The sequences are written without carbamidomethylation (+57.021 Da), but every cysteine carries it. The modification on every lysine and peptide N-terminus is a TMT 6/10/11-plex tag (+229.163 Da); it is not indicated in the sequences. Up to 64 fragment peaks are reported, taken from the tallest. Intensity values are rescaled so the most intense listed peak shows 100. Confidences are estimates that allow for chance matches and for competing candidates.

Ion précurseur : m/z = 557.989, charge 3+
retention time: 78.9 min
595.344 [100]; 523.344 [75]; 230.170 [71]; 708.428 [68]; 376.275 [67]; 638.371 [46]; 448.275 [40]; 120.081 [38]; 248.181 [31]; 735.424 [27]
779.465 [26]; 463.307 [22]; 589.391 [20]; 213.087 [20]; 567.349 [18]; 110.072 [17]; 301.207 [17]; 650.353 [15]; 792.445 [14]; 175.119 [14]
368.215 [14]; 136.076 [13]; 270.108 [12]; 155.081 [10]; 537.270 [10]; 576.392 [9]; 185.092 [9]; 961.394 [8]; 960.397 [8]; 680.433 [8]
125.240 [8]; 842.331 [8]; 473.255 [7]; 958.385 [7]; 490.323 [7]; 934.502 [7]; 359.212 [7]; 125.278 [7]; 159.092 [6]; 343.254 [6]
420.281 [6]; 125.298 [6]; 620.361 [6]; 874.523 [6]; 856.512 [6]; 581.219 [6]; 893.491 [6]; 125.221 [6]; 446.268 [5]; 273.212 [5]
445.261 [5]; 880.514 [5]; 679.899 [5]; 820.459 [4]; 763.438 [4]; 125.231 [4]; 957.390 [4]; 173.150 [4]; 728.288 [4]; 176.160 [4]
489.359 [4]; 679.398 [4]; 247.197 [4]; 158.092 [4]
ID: AFFLATGPDFK - almost certain, 99%
Formula: C76[13C]8H124N14[15N]2O19
Monoisotopic mass: 1670.9438 Da
Matched intensity: 69%
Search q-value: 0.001
Source protein: glycerophosphocholine cholinephosphodiesterase (ENPP6, A0A8C5FSV0)
Position in protein: 382-392
Species: Gadus morhua
Residues whose order the peaks leave open: none
Assignments:
595.344 [100] = b3; 523.344 [75] = y2; 230.170 [71] = tag ion; 708.428 [68] = b4; 376.275 [67] = y1; 638.371 [46] = y3; 448.275 [40] = b2; 120.081 [38] = imm F; 248.181 [31] = unknown; 735.424 [27] = y4
779.465 [26] = b5; 463.307 [22] = unknown; 589.391 [20] = unknown; 213.087 [20] = int. PD; 567.349 [18] = a3; 110.072 [17] = unknown; 301.207 [17] = b1; 650.353 [15] = unknown; 792.445 [14] = y5; 175.119 [14] = unknown
368.215 [14] = y4²⁺; 136.076 [13] = unknown; 270.108 [12] = int. GPD; 155.081 [10] = int. GP; 537.270 [10] = unknown; 576.392 [9] = unknown; 185.092 [9] = int. PD-CO; 961.394 [8] = unknown; 960.397 [8] = unknown; 680.433 [8] = a4
125.240 [8] = unknown; 842.331 [8] = unknown; 473.255 [7] = unknown; 958.385 [7] = unknown; 490.323 [7] = unknown; 934.502 [7] = unknown; 359.212 [7] = y4-H2O²⁺; 125.278 [7] = unknown; 159.092 [6] = unknown; 343.254 [6] = unknown
420.281 [6] = a2; 125.298 [6] = unknown; 620.361 [6] = y3-H2O; 874.523 [6] = unknown; 856.512 [6] = unknown; 581.219 [6] = unknown; 893.491 [6] = y6; 125.221 [6] = unknown; 446.268 [5] = unknown; 273.212 [5] = a1
445.261 [5] = unknown; 880.514 [5] = b6; 679.899 [5] = unknown; 820.459 [4] = unknown; 763.438 [4] = unknown; 125.231 [4] = unknown; 957.390 [4] = unknown; 173.150 [4] = unknown; 728.288 [4] = unknown; 176.160 [4] = unknown
489.359 [4] = unknown; 679.398 [4] = unknown; 247.197 [4] = unknown; 158.092 [4] = unknown

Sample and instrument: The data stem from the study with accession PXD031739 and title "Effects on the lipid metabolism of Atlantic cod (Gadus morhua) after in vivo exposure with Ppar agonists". Sampled organism(s): Gadus morhua. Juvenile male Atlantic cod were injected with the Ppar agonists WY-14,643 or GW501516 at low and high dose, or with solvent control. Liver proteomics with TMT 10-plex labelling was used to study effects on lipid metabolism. The sample: material: liver. Enzyme: trypsin. Fragmentation: HCD; instrument: Q Exactive.